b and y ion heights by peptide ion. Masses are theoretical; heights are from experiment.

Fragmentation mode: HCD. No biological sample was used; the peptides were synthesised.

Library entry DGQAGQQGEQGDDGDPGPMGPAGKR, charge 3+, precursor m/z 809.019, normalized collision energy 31
(173.056, 136) (b2)
(175.119, 85) (y1)
(293.177, 31) (y6(2+))
(301.114, 324) (b3)
(360.235, 28) (y3)
(372.151, 147) (b4)
(407.224, 144) (y8(2+))
(429.173, 30) (b5)
(435.734, 79) (y9(2+))
(484.261, 514) (y10(2+))
(528.325, 104) (y5)
(557.231, 42) (b6)
(570.285, 33) (y12(2+))
(585.347, 201) (y6)
(627.798, 22) (y13(2+))
(685.290, 29) (b7)
(716.387, 47) (y7)
(777.852, 28) (y16(2+))
(813.440, 131) (y8)
(870.461, 116) (y9)
(870.884, 139) (y18(2+))
(871.354, 113) (b9)
(934.913, 62) (y19(2+))
(967.514, 999) (y10)
(999.413, 22) (b10)
(1027.453, 131) (y21(2+))
(1062.972, 116) (y22(2+))
(1082.541, 21) (y11)
(1139.563, 67) (y12)
(1254.590, 29) (y13)
(1426.638, 49) (y15)

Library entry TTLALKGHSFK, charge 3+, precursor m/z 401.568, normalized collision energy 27
(147.113, 280) (y1)
(203.103, 269) (b2)
(352.198, 103) (y6(2+))
(408.740, 146) (y7(2+))
(444.259, 496) (y8(2+))
(500.801, 999) (y9(2+))
(551.324, 310) (y10(2+))
(575.294, 252) (y5)
(703.389, 135) (y6)
(816.473, 70) (y7)
(887.510, 58) (y8)

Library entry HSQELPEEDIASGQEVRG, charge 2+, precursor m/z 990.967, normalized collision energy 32
(225.098, 318) (b2)
(232.140, 12) (y2)
(331.209, 69) (y3)
(353.157, 61) (b3)
(460.251, 7) (y4)
(482.199, 333) (b4)
(588.310, 8) (y5)
(595.283, 580) (b5)
(645.331, 41) (y6)
(693.828, 34) (y13(2+))
(732.363, 73) (y7)
(750.370, 10) (y14(2+))
(803.401, 108) (y8)
(821.379, 24) (b7)
(916.485, 189) (y9)
(950.421, 27) (b8)
(953.451, 9) (b17(2+))
(1031.512, 90) (y10)
(1065.448, 63) (b9)
(1160.554, 71) (y11)
(1178.532, 24) (b10)
(1249.570, 25) (b11)
(1289.597, 42) (y12)
(1336.602, 8) (b12)
(1386.650, 999) (y13)
(1499.734, 117) (y14)
(1521.682, 8) (b14)
(1628.776, 45) (y15)
(1756.835, 32) (y16)
(1843.867, 9) (y17)

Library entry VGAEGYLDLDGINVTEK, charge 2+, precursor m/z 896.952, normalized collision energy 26
(147.113, 70) (y1)
(157.097, 66) (b2)
(228.134, 138) (b3)
(276.155, 67) (y2)
(357.177, 268) (b4)
(377.203, 342) (y3)
(414.198, 59) (b5)
(476.271, 89) (y4)
(577.262, 296) (b6)
(590.314, 325) (y5)
(690.346, 225) (b7)
(690.356, 225) (y12(2+))
(703.398, 52) (y6)
(760.420, 414) (y7)
(783.388, 102) (y14(2+))
(805.373, 195) (b8)
(818.907, 55) (y15(2+))
(847.418, 83) (y16(2+))
(875.447, 500) (y8)
(918.457, 81) (b9)
(988.531, 412) (y9)
(1033.484, 125) (b10)
(1090.505, 15) (b11)
(1103.558, 974) (y10)
(1203.589, 89) (b12)
(1216.642, 999) (y11)
(1317.632, 28) (b13)
(1379.705, 271) (y12)
(1416.701, 108) (b14)
(1436.727, 571) (y13)
(1517.748, 15) (b15)
(1565.769, 72) (y14)

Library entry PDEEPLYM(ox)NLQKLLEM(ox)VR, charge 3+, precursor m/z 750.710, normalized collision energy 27
(175.119, 44) (y1)
(213.087, 287) (b2)
(342.130, 272) (b3)
(471.172, 440) (b4)
(550.265, 47) (y4)
(630.361, 53) (y10(2+))
(663.349, 44) (y5)
(681.309, 45) (b6)
(703.878, 36) (y11(2+))
(776.433, 116) (y6)
(785.410, 31) (y12(2+))
(841.952, 73) (y13(2+))
(844.372, 43) (b7)
(890.478, 999) (y14(2+))
(904.528, 51) (y7)
(955.000, 145) (y15(2+))
(1019.521, 165) (y16(2+))
(1032.587, 61) (y8)
(1077.035, 210) (y17(2+))
(1145.671, 33) (y9)
(1259.714, 27) (y10)
(1346.593, 33) (b11)

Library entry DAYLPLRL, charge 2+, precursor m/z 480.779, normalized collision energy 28
(132.102, 6) (y1)
(187.071, 103) (b2)
(249.674, 85) (y4(2+))
(288.203, 12) (y2)
(306.216, 16) (y5(2+))
(350.135, 318) (b3)
(387.747, 5) (y6(2+))
(401.287, 15) (y3)
(463.219, 18) (b4)
(498.340, 999) (y4)
(560.271, 1) (b5)
(611.424, 287) (y5)
(774.487, 164) (y6)
(829.457, 2) (b7)
(845.524, 1) (y7)